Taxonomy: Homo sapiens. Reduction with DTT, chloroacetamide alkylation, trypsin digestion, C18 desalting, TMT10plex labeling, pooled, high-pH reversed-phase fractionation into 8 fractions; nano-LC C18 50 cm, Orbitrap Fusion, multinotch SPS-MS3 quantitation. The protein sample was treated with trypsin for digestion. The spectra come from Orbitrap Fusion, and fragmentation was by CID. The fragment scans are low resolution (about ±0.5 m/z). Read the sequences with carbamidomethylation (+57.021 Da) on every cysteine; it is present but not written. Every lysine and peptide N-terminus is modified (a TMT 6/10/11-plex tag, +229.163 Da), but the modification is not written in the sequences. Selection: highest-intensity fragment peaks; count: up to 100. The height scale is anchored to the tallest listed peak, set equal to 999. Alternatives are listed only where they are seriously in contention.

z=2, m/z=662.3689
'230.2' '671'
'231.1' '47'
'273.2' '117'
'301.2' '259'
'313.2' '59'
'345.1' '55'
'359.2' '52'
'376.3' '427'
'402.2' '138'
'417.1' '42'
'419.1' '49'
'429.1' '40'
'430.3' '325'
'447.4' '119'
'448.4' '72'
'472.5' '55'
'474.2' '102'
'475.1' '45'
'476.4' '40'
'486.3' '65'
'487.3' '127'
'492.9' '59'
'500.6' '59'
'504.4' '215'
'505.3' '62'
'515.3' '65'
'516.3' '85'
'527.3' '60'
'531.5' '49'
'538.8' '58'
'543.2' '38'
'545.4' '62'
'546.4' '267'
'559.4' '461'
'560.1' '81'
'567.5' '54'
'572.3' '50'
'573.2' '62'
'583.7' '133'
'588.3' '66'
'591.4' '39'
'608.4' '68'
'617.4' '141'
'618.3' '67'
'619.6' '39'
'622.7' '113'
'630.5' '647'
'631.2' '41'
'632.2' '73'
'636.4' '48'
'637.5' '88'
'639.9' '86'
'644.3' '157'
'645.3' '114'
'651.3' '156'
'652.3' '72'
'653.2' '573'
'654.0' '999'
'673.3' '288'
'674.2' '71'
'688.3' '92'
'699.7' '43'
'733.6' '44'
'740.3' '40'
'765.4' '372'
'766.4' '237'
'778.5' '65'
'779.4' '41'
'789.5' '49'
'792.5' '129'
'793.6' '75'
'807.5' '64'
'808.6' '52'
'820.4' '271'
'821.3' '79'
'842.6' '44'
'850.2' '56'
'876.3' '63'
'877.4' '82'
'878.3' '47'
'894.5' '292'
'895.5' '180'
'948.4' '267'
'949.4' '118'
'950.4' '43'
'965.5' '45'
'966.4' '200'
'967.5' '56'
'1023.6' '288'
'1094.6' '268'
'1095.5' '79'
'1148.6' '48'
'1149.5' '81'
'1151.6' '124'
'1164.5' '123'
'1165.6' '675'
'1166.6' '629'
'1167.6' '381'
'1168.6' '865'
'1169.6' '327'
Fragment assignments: 376.3 is y1, 504.4 is y2, 651.3 is y3, 765.4 is y4, 894.5 is y5, 1023.6 is y6, 301.2 is b1, 430.3 is b2, 559.4 is b3, 673.3 is b4, 820.4 is b5, 948.4 is b6, 359.2 is y1-NH3, 486.3 is y2-H2O, 487.3 is y2-NH3, 273.2 is a1, 402.2 is a2, 792.5 is a5, 653.2 is prec-H2O^2, 505.3 is y2 M+1, 652.3 is y3 M+1, 674.2 is b4 M+1, 766.4 is y4 M+1, 821.3 is b5 M+1, 895.5 is y5 M+1, 949.4 is b6 M+1
ID: AEENFQK
Conf.: secure, 99%
Molecular formula: C53[13C]8H96N12[15N]2O18; Theoretical neutral mass: 1322.7236 Da; Share of listed intensity explained: 36%; Backbone bonds with an ion: 6 of 6; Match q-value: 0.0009; Protein: Antiviral innate immune response effector IFIT1 (IFIT1, P09914); Position in protein: 359-365; Measured neutral mass: 1322.723 Da; Order not fixed by the main ion series: none